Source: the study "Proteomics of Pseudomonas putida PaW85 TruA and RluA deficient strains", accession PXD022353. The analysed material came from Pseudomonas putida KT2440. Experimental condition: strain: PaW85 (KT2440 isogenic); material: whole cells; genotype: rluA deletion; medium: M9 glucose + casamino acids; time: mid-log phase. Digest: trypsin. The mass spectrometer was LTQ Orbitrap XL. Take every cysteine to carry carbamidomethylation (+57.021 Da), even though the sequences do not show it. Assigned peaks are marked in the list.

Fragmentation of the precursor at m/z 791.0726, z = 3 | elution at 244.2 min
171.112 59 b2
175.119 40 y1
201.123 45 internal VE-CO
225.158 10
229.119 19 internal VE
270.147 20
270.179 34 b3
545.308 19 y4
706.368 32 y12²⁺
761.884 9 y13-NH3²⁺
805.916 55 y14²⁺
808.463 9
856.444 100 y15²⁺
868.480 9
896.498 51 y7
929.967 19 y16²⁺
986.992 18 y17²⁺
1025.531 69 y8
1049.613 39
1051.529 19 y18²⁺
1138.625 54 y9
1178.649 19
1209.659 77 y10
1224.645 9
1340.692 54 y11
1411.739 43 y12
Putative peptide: GLVENFTAQAMALETHIELQR [99%]
Formula: C103H167N29O33S
Monoisotopic mass: 2370.2002 Da
Precursor error: -1.8 ppm
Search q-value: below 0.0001
Source protein: histidine kinase (PP_3758, Q88GG6)
Species: Pseudomonas putida